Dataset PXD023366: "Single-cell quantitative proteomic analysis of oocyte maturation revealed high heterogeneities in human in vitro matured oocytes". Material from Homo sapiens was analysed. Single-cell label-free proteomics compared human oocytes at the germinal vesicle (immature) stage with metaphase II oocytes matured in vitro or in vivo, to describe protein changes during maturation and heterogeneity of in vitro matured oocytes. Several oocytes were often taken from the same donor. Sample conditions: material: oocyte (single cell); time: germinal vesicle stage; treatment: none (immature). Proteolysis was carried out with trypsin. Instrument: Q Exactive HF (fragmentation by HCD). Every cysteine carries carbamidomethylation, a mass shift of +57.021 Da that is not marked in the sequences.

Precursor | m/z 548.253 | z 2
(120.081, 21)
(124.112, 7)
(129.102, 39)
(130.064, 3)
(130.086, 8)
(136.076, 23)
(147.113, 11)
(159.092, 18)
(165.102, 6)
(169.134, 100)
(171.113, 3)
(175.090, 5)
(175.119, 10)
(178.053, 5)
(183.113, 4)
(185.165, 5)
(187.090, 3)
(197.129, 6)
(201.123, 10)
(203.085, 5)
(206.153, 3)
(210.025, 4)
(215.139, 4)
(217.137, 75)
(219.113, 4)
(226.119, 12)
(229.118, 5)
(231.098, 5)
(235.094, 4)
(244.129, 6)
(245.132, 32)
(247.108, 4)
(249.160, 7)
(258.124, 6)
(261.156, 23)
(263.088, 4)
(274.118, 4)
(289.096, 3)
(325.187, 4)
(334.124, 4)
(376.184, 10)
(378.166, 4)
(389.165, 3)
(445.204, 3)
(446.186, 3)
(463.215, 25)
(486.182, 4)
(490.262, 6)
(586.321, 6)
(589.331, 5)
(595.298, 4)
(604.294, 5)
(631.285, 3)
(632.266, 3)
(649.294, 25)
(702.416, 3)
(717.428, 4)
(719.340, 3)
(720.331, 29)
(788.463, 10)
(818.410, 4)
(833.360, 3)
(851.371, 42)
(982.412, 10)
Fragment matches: 129.102 y1-H2O; 130.086 y1-NH3; 147.113 y1; 159.092 W immonium; 175.090 internal MA-CO; 203.085 internal MA; 217.137 a2; 235.094 internal MM-CO; 244.129 y2-NH3; 245.132 b2; 258.124 internal AW; 261.156 y2; 263.088 internal MM; 274.118 internal WS; 334.124 internal MMA; 376.184 y3; 389.165 internal MAW; 445.204 y4-H2O; 446.186 y4-NH3; 463.215 y4; 631.285 y5-H2O; 632.266 y5-NH3; 649.294 y5; 833.360 y7-H2O; 851.371 y7; 982.412 y8
ID: LMMAWSDNK
Conf.: near certain, 99%
Also possible: nothing close
Intensity explained: 52%; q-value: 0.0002; Protein: NACHT, LRR and PYD domains-containing protein 4 (NLRP4, Q96MN2); Measured neutral mass: 1094.491 Da